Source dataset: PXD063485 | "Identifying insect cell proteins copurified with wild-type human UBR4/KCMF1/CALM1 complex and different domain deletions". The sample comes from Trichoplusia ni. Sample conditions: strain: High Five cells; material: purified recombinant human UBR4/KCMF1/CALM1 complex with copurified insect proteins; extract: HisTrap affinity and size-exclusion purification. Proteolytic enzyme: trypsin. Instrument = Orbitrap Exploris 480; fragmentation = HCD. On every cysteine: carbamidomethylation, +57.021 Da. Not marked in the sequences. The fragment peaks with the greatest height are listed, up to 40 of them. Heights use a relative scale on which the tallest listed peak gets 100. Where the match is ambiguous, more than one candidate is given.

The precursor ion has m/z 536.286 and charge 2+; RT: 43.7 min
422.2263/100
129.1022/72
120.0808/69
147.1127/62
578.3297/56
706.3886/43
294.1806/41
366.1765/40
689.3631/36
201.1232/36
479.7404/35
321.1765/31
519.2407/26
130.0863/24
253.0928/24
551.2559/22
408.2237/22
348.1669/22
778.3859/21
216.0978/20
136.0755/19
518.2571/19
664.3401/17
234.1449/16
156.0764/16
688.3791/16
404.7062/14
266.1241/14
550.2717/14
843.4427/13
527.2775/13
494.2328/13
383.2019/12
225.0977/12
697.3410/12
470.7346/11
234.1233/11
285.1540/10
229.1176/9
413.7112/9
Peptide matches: {"LDHQGINFK": "probable"}
Modifications: none; Calculated monoisotopic mass: 1070.5509 Da; Backbone bonds with an ion: 8 of 8; Neutral mass: 1070.557 Da; Termini: one end was not made by the enzyme
Annotation: 422.2263 (y7 2+) | 129.1022 (y1-H2O) | 120.0808 (immonium F) | 147.1127 (y1) | 578.3297 (y5) | 706.3886 (y6) | 294.1806 (y2) | 366.1765 (b3) | 689.3631 (y6-NH3) | 201.1232 (a2) | 479.7404 (y8 2+) | 130.0863 (y1-NH3) | 253.0928 (int DH) | 551.2559 (b5) | 408.2237 (y3) | 348.1669 (b3-H2O) | 778.3859 (b7) | 664.3401 (b6) | 266.1241 (int HQ) | 843.4427 (y7) | 527.2775 (p-H2O 2+) | 494.2328 (b4) | 225.0977 (int DH-CO) | 470.7346 (y8-H2O 2+) | 285.1540 (int GIN) | 229.1176 (b2) | 413.7112 (y7-NH3 2+)